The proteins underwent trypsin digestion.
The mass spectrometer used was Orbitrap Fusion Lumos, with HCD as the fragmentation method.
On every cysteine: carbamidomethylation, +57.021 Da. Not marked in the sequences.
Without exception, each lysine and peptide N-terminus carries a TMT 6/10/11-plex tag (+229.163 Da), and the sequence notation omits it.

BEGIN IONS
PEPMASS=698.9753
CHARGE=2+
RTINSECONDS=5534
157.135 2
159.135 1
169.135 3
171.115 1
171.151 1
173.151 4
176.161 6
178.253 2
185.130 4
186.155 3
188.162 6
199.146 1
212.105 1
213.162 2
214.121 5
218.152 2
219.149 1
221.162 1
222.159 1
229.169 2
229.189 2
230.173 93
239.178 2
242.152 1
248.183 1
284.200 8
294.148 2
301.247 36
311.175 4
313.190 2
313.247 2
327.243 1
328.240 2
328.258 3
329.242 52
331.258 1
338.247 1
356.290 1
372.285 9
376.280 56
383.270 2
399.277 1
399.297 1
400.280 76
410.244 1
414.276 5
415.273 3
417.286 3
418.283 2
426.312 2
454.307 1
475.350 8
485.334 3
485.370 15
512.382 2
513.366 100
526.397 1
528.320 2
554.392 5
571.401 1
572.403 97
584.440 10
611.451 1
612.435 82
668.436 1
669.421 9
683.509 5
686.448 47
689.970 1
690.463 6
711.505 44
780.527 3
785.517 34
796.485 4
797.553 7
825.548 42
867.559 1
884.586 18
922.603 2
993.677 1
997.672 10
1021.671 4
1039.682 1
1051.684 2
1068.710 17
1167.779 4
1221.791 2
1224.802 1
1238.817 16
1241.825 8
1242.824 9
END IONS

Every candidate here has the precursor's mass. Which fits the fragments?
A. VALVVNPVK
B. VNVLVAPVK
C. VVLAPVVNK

VALVVNPVK, option A.

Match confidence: high
Fragment matches:
m/z 376.280: y1
m/z 475.350: y2
m/z 572.403: y3
m/z 686.448: y4
m/z 785.517: y5
m/z 884.586: y6
m/z 997.672: y7
m/z 1068.710: y8
m/z 329.242: b1
m/z 400.280: b2
m/z 513.366: b3
m/z 612.435: b4
m/z 711.505: b5
m/z 825.548: b6
m/z 922.603: b7
m/z 1021.671: b8
m/z 554.392: y3-H2O
m/z 668.436: y4-H2O
m/z 669.421: y4-NH3
m/z 867.559: y6-NH3
m/z 1051.684: y8-NH3
m/z 301.247: a1
m/z 372.285: a2
m/z 485.370: a3
m/z 584.440: a4
m/z 683.509: a5
m/z 797.553: a6
m/z 993.677: a8
m/z 689.970: precursor-H2O^2+
m/z 690.463: precursor-NH3^2+
m/z 157.135: AL-CO internal
m/z 171.151: VV-CO internal
m/z 185.130: AL internal
m/z 199.146: VV internal
m/z 212.105: NP internal
m/z 213.162: LV internal
m/z 214.121: VN internal
m/z 284.200: ALV internal
m/z 311.175: VNP internal
m/z 313.190: VVN internal
m/z 383.270: ALVV internal
m/z 410.244: VVNP internal
m/z 230.173: whole tag